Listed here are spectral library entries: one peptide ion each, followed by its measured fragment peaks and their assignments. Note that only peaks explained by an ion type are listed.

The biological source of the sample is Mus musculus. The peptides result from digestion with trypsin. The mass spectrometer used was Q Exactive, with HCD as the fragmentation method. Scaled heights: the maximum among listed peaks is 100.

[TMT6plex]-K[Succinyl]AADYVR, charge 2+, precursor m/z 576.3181
m/z = 878.447 intensity = 18 ann = b5
m/z = 850.449 intensity = 4 ann = a5
m/z = 715.383 intensity = 79 ann = b4
m/z = 694.351 intensity = 5 ann = y6
m/z = 600.354 intensity = 10 ann = b3
m/z = 572.362 intensity = 4 ann = a3
m/z = 552.278 intensity = 4 ann = y4
m/z = 535.251 intensity = 2 ann = y4-NH3
m/z = 529.319 intensity = 18 ann = b2
m/z = 501.324 intensity = 2 ann = a2
m/z = 458.281 intensity = 31 ann = b1
m/z = 437.251 intensity = 84 ann = y3
m/z = 430.286 intensity = 1 ann = a1
m/z = 420.225 intensity = 6 ann = y3-NH3
m/z = 350.136 intensity = 2 ann = internal-ADY
m/z = 279.098 intensity = 5 ann = internal-DY
m/z = 274.188 intensity = 5 ann = y2
m/z = 263.139 intensity = 8 ann = internal-YV
m/z = 258.109 intensity = 6 ann = internal-AAD
m/z = 257.161 intensity = 9 ann = y2-NH3
m/z = 251.103 intensity = 2 ann = internal-DY-CO
m/z = 235.144 intensity = 17 ann = internal-YV-CO
m/z = 230.171 intensity = 35 ann = tag ion
m/z = 175.119 intensity = 100 ann = y1
m/z = 158.093 intensity = 15 ann = y1-NH3
m/z = 157.108 intensity = 5 ann = y1-H2O
m/z = 143.082 intensity = 2 ann = internal-AA
m/z = 136.076 intensity = 53 ann = imm(Y)
m/z = 115.087 intensity = 5 ann = internal-AA-CO
m/z = 112.087 intensity = 6 ann = imm(R-NH3)
Estimated confidence: 0.90